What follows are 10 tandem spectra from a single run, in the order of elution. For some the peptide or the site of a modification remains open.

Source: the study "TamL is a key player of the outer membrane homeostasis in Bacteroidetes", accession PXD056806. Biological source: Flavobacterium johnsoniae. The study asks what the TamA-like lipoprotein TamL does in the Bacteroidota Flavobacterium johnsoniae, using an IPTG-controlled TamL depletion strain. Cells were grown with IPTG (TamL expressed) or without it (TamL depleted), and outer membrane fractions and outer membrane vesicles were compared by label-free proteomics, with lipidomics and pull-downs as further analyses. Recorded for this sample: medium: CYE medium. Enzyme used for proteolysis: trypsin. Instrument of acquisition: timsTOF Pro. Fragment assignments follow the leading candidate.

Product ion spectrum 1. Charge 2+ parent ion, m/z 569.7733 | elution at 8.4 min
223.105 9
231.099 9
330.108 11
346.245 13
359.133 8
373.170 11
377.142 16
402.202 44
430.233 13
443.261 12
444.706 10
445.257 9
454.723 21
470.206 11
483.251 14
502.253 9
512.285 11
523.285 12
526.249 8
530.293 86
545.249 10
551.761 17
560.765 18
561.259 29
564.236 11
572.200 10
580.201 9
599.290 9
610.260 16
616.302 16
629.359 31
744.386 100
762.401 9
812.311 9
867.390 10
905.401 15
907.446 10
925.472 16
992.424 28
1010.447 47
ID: no reliable match

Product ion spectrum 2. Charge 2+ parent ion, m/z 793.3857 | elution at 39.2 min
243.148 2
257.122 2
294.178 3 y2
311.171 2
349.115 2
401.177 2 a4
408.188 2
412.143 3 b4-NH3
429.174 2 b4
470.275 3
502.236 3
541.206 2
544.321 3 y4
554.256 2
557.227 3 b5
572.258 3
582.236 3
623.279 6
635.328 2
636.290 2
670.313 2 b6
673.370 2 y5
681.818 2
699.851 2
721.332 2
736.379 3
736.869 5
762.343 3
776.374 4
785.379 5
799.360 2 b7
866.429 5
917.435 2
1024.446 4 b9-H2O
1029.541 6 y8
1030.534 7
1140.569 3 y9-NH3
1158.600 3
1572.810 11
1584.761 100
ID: N(+0.98)GQQQIENEHIFK
Estimated confidence: 65%
Next best: NGQQ(+0.98)QIENEHIFK, probability 15%; NGQ(+0.98)QQIENEHIFK, probability 10%

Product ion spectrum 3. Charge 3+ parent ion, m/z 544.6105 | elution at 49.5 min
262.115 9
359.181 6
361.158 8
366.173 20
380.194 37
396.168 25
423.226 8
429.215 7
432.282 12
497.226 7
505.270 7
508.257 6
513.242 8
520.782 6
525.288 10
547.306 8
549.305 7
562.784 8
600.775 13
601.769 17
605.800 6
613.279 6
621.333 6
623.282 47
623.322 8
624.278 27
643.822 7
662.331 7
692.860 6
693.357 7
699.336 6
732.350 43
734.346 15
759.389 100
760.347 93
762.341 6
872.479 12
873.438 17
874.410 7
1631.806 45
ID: not identified

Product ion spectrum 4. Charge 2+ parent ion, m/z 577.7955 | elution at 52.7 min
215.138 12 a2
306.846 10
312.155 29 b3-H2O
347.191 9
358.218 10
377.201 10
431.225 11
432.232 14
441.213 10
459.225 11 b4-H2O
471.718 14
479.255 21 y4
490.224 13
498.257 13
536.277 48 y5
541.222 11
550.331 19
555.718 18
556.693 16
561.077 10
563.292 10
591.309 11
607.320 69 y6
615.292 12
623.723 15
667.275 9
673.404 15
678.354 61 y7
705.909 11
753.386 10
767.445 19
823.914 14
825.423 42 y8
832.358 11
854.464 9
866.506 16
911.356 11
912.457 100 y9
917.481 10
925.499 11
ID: ELSFAAGGFQK
Estimated confidence: 99%

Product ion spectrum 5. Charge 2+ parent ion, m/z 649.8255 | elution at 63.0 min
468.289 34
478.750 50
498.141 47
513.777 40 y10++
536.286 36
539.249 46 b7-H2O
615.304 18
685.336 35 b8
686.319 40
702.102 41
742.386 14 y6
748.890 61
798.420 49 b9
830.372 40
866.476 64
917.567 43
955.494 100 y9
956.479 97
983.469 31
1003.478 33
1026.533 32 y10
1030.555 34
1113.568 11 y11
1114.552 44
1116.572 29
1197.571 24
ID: NASAGGVQINDPR
Estimated confidence: 99%

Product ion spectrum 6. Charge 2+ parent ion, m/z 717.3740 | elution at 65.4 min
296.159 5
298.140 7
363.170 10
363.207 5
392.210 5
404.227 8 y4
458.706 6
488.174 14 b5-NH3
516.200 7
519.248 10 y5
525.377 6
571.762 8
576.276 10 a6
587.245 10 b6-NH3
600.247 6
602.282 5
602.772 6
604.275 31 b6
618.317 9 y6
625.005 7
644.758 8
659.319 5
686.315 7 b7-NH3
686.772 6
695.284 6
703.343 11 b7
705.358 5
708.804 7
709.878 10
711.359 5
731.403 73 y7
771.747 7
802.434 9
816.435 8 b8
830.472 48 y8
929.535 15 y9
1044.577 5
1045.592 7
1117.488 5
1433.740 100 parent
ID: AN(+0.98)GFNVVIVDTAGR
Estimated confidence: 75%
Next best: ANGFN(+0.98)VVIVDTAGR, probability 10%

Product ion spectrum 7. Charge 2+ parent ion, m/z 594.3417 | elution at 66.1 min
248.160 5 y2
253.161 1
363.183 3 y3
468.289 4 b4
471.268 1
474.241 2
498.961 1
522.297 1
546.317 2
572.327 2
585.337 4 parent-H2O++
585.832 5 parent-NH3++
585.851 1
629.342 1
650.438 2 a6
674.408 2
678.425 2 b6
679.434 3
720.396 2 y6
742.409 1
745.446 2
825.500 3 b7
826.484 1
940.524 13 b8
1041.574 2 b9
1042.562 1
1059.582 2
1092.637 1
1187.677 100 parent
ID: PTIRPIFDTK
Estimated confidence: 99%

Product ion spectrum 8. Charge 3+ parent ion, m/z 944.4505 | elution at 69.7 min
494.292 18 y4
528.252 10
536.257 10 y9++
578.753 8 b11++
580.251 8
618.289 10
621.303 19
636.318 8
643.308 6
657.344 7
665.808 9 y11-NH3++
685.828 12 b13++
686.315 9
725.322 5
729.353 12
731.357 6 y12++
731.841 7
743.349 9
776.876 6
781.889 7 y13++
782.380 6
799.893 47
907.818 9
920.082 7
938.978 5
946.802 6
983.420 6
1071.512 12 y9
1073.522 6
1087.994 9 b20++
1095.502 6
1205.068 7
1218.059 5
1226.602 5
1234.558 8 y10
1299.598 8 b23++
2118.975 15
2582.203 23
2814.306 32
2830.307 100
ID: IADNTKPDGEDITNLYQNN(+0.98)GYLFSK
Estimated confidence: 65%
Next best: IADNTKPDGEDITNLYQN(+0.98)NGYLFSK, probability 15%; IADNTKPDGEDITNLYQ(+0.98)NNGYLFSK, probability 10%

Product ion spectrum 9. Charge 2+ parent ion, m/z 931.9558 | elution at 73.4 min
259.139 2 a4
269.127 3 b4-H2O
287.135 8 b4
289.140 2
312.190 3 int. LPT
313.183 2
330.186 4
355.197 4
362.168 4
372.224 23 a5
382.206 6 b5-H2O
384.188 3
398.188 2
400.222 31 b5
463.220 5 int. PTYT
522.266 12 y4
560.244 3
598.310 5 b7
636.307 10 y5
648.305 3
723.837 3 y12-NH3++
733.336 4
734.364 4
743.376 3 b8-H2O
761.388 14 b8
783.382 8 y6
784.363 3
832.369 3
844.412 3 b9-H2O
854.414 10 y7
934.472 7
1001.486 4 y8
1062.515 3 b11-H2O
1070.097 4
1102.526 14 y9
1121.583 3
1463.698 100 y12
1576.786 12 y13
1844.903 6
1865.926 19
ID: AGSALPTYTFAFNPSYR
Estimated confidence: 99%

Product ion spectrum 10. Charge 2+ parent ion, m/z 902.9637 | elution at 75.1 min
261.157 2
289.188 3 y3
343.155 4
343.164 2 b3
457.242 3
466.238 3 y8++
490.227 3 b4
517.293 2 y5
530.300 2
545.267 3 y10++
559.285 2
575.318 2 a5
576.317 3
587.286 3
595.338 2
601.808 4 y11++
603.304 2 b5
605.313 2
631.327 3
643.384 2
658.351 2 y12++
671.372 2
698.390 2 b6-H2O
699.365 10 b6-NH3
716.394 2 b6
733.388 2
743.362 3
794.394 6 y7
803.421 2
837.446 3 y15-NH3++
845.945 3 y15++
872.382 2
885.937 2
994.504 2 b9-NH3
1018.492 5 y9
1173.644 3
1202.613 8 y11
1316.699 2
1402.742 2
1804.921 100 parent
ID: NN(+0.98)LFLLASHYNIDAAK
Estimated confidence: 85%
Next best: N(+0.98)NLFLLASHYNIDAAK, probability 15%